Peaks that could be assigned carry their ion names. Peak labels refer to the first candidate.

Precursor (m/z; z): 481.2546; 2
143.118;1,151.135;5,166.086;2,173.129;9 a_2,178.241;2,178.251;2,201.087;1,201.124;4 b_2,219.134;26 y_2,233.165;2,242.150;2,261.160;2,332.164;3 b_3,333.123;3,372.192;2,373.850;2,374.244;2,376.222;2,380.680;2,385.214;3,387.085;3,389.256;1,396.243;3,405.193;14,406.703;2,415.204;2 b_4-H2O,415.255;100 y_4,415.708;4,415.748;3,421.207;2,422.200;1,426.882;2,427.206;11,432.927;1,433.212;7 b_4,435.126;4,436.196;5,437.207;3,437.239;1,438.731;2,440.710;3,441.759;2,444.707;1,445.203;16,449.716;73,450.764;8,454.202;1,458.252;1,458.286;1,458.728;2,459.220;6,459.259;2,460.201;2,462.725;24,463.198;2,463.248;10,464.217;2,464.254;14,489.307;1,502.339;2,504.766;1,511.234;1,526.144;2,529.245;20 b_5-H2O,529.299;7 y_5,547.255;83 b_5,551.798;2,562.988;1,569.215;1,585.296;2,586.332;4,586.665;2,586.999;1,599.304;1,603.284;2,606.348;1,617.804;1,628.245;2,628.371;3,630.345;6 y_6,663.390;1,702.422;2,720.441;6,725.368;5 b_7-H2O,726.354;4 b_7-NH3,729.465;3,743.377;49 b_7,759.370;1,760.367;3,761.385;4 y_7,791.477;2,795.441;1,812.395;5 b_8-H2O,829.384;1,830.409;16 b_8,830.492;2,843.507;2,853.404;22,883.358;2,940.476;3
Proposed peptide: SLMTNPVSI
Reliability: 0.99
Intensity explained: 50%; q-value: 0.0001; From protein: E3 ubiquitin-protein ligase TRIM38 (TRIM38, O00635); Taxon: Homo sapiens; Order not shown by the fragments: S1-L2, P6-V7

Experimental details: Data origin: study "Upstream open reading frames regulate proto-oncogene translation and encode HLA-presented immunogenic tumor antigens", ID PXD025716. Material from Homo sapiens was analysed. Sample details: material: CD34-enriched hematopoietic progenitor cells from mobilized blood; clinical group: benign (no hematological malignancy); extract: HLA class I peptides (W6/32 immunoaffinity); method: nano-LC-MS/MS, Orbitrap Fusion Lumos, CID, positive. The analysis was done without digesting the sample with a protease. Fragmentation used: CID.